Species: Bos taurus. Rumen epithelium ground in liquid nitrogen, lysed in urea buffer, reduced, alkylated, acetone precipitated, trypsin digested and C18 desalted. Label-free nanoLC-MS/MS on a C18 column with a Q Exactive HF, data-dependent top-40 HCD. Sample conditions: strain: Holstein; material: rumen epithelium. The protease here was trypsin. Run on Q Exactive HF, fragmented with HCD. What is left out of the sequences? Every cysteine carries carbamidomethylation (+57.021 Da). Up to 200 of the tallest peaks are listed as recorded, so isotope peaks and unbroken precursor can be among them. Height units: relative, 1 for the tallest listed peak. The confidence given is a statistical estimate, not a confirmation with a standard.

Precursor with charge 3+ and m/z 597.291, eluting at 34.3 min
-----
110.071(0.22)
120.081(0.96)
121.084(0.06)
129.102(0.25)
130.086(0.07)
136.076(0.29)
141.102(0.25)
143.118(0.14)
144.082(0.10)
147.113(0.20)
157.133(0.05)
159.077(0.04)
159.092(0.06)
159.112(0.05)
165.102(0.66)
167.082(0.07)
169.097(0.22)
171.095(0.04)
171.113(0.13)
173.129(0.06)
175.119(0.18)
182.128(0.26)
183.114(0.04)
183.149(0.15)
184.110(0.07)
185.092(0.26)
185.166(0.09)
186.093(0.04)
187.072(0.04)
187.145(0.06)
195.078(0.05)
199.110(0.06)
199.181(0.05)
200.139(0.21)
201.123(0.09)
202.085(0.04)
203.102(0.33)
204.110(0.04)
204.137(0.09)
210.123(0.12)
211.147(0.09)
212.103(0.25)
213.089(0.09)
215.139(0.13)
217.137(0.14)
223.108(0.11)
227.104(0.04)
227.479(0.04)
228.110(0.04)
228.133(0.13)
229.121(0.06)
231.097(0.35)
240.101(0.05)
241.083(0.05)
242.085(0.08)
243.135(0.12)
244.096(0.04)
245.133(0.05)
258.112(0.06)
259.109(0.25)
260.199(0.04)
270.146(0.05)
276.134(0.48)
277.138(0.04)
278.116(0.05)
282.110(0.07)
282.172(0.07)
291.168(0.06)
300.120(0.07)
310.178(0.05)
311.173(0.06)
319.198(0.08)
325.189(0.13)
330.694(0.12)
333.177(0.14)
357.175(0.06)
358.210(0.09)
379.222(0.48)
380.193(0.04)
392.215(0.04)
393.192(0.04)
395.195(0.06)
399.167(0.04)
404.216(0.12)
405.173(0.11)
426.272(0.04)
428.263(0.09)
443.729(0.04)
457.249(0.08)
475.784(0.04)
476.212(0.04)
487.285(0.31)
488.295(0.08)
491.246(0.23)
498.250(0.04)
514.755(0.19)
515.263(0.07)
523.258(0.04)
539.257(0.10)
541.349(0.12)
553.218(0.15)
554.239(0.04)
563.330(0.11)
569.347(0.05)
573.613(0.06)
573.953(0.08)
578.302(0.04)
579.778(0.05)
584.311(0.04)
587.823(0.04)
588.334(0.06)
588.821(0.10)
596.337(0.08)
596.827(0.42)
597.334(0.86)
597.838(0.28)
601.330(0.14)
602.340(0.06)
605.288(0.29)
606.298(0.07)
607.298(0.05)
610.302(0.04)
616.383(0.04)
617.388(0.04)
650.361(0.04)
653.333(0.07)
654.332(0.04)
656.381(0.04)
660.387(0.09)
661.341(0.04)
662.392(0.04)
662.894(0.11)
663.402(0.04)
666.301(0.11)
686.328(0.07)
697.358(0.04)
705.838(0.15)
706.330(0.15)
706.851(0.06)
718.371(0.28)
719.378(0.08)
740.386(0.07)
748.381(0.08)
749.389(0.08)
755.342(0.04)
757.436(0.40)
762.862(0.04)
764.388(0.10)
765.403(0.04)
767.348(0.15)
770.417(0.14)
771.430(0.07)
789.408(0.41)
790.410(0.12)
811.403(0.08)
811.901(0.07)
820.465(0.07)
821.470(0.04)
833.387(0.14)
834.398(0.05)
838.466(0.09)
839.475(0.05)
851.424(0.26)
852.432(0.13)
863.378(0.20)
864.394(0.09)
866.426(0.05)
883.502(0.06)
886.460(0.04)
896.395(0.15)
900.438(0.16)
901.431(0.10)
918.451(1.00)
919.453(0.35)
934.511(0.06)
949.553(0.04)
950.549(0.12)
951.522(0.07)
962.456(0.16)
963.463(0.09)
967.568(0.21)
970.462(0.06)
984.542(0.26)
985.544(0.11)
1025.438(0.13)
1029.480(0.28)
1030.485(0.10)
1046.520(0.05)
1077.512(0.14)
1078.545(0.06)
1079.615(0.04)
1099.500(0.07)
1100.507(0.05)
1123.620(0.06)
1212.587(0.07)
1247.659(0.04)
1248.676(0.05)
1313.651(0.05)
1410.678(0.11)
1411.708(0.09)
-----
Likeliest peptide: APPNPTLEHFYMTSGK
Probability: 0.99
Calculated monoisotopic mass: 1788.8505 Da; Bond coverage: 15 of 15; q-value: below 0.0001; Protein match: Ceramide synthase 2 (CERS2, Q3ZBF8); Organism: Bos taurus; Measured neutral mass: 1788.851 Da; Stretches of unproven order: none
Annotation: 147.113 [y1 +K], 204.137 [y2 +G], 291.168 [y3 +S], 392.215 [y4 +T], 523.258 [y5 +M], 686.328 [y6 +Y], 833.387 [y7 +F], 970.462 [y8 +H], 1099.500 [y9 +E], 1212.587 [y10 +L], 1313.651 [y11 +T], 1410.678 [y12 +P], 705.838 [y12^2+], 762.862 [y13^2+ +N], 811.403 [y14^2+ +P], 573.613 [y15^3+ +P], 169.097 [b2 +AP], 380.193 [b4 +PN], 578.302 [b6 +PT], 129.102 [y1-H2O], 130.086 [y1-NH3], 141.102 [a2], 110.071 [imm. H], 120.081 [imm. F], 136.076 [imm. Y], 121.084 [imm. F 13C], 573.953 [y15^3+ 13C], 811.901 [y14^2+ 13C], 1100.507 [y9 13C]